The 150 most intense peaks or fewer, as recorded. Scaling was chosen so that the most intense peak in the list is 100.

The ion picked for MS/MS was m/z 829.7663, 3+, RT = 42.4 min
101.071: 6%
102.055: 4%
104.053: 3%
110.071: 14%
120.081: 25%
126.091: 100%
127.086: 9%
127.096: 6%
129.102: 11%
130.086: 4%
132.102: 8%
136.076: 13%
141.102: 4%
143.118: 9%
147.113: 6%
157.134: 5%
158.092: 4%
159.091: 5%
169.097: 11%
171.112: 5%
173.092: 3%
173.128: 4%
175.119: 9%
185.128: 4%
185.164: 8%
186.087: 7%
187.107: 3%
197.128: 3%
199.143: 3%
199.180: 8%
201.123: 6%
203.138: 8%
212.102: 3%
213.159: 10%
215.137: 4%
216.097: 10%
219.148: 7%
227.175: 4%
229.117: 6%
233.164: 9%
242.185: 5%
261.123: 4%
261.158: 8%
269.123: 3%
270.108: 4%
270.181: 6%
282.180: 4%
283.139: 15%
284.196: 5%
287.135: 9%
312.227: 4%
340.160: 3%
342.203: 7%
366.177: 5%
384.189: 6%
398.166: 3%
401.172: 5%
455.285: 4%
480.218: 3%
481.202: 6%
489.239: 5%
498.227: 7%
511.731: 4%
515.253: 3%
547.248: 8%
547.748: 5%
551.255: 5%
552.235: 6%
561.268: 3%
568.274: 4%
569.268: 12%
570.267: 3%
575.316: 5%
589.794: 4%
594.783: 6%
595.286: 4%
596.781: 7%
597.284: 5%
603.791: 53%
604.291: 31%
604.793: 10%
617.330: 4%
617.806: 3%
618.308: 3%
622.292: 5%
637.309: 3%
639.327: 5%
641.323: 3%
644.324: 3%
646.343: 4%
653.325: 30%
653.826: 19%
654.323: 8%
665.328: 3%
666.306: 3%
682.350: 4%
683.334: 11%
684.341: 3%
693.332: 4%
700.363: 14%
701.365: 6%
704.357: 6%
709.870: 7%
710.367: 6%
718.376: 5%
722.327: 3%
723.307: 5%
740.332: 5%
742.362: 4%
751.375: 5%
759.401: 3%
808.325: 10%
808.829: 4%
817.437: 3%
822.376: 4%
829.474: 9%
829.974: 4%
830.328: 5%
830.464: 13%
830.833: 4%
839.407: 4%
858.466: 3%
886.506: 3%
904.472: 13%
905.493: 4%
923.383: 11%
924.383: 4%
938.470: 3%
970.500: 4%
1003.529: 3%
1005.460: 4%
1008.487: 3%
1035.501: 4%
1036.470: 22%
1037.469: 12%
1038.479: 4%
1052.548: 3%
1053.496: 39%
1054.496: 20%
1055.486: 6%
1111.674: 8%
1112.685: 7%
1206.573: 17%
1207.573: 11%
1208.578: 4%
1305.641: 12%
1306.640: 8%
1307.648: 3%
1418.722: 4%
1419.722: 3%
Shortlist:
  AINDHAADDIK[Acetyl]VLVVGNPANTNAL, 99%
Mods: acetylation on K11
Calculated monoisotopic mass: 2486.2765 Da
Mass error: +0.2 ppm
Backbone bonds with an ion: 13 of 23
Protein's organism: Streptomyces coelicolor
Stretches of unproven order: A1-I2, N3-H5, V15-N17, P18-N22
Peaks accounted for: 132.10 = y1, 203.14 = y2, 700.36 = y7, 970.50 = y10, 185.13 = b2, 551.26 = b5, 622.29 = b6, 693.33 = b7, 923.38 = b9, 1036.47 = b10, 1206.57 = b11, 603.79 = b11++, 1305.64 = b12, 653.33 = b12++, 1418.72 = b13, 709.87 = b13++, 759.40 = b14++, 682.35 = y7-H2O, 683.33 = y7-NH3, 594.78 = b11-H2O++, 644.32 = b12-H2O++, 157.13 = a2, 269.12 = internal GNP, 283.14 = internal NPA, 287.14 = internal ANT, 312.23 = internal VLV, 340.16 = internal GNPA, 384.19 = internal PANT, 480.22 = internal INDH, 498.23 = internal PANTN, 569.27 = internal PANTNA, 110.07 = H immonium, 126.09 = K(ac)-NH3 immonium, 143.12 = K(ac) immonium, 127.10 = K(ac)-NH3 immonium M+1, 570.27 = internal PANTNA M+1, 595.29 = b11-H2O++ M+1, 604.29 = b11++ M+1, 604.79 = b11++ M+2, 653.83 = b12++ M+1, 654.32 = b12++ M+2, 684.34 = y7-NH3 M+1, 701.37 = y7 M+1, 710.37 = b13++ M+1, 924.38 = b9 M+1, 1037.47 = b10 M+1, 1038.48 = b10 M+2, 1207.57 = b11 M+1, 1208.58 = b11 M+2, 1306.64 = b12 M+1, 1307.65 = b12 M+2, 1419.72 = b13 M+1

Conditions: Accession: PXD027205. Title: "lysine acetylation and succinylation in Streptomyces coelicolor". The sample under study is from Streptomyces coelicolor. Mycelium from TSB with 50 mM glucose was lysed in urea buffer with deacetylase inhibitors, TCA-precipitated and trypsin-digested. Acetyl- or succinyl-lysine peptides were enriched with antibody beads and run by nanoLC-MS/MS, data-dependent top 20, on a Q Exactive Orbitrap. Sample details: strain: M145; material: mycelium cells; medium: TSB with 50 mM glucose; time: log phase, 2 days. Digest: trypsin. For these measurements the instrument was Q Exactive HF-X and fragmentation was done by HCD.